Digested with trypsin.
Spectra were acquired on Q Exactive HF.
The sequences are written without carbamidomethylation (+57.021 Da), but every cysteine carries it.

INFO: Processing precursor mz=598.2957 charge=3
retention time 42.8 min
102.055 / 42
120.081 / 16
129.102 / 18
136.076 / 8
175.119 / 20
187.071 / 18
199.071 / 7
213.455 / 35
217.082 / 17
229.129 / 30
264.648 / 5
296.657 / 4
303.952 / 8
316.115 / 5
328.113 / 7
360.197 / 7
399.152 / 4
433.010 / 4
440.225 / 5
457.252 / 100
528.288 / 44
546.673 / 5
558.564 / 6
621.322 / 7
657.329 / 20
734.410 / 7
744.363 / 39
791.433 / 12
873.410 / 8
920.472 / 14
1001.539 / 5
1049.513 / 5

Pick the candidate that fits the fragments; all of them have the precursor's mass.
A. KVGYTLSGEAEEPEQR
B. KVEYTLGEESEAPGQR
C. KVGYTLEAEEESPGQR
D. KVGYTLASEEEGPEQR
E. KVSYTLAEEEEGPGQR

Best fit: B
Looking at matched b and y ions, we get 1 for A, 14 for B, 5 for C, 1 for D and 4 for E.

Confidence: 99%
What each peak is: immonium E at 102.055, immonium Y at 136.076, y1 at 175.119, GE internal at 187.071, ES-H2O internal at 199.071, ES internal at 217.082, y4^2+ at 229.129, y5^2+ at 264.648, GEE internal at 316.115, y3 at 360.197, y4-NH3 at 440.225, y4 at 457.252, y5 at 528.288, b5 at 621.322, y6 at 657.329, b6 at 734.410, y7 at 744.363, b7 at 791.433, y8 at 873.410, b8 at 920.472, b9 at 1049.513